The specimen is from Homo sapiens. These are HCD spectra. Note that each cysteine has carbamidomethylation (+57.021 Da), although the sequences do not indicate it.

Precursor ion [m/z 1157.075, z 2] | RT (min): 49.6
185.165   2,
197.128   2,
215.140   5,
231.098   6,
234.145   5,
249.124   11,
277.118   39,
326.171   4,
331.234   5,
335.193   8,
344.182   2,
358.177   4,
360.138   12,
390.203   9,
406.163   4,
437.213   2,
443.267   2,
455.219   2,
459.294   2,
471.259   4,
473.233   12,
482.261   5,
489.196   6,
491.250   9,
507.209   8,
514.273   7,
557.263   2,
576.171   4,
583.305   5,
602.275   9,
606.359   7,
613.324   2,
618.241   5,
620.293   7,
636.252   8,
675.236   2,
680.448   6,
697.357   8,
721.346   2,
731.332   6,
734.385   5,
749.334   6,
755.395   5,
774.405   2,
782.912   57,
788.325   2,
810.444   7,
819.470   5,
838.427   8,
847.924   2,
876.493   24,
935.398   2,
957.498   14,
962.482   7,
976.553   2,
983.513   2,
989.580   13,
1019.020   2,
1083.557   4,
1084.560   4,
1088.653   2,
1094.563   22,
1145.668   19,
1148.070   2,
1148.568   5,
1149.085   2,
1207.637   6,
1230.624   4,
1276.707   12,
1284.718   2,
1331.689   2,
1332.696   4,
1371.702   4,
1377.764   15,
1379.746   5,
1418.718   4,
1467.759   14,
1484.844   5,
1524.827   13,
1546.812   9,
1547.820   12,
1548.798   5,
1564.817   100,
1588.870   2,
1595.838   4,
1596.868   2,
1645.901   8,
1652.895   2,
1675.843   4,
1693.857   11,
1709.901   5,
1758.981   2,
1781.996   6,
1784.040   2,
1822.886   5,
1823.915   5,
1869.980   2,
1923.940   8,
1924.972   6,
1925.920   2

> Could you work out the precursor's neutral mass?
Neutral mass = 2 × (m/z − 1.00728) = 2312.135 Da.

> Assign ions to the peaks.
[(197.128, "internal IT-H2O"), (215.140, "internal IT"), (231.098, "internal TE"), (234.145, "y_2"), (249.124, "a_2"), (277.118, "b_2"), (326.171, "internal EIT-H2O"), (335.193, "y_3"), (344.182, "internal EIT"), (358.177, "internal PPY"), (360.138, "internal TEE"), (390.203, "b_3"), (471.259, "internal PPYI"), (482.261, "y_4"), (491.250, "b_4"), (583.305, "y_5"), (602.275, "b_5-H2O"), (620.293, "b_5"), (697.357, "y_6"), (731.332, "b_6-H2O"), (734.385, "y_12++"), (749.334, "b_6"), (774.405, "y_13-NH3++"), (782.912, "y_13++"), (810.444, "y_7"), (838.427, "y_14-H2O++"), (957.498, "y_8"), (962.482, "y_16++"), (1019.020, "y_17++"), (1094.563, "y_9"), (1148.070, "prec-H2O++"), (1148.568, "prec-NH3++"), (1207.637, "y_10"), (1467.759, "y_12"), (1546.812, "y_13-H2O"), (1547.820, "y_13-H2O isotope"), (1564.817, "y_13"), (1675.843, "y_14-H2O"), (1693.857, "y_14"), (1822.886, "y_15"), (1923.940, "y_16")]

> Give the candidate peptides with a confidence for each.
FEITEEPPYIHFLNTFTSK (very strong, 99%)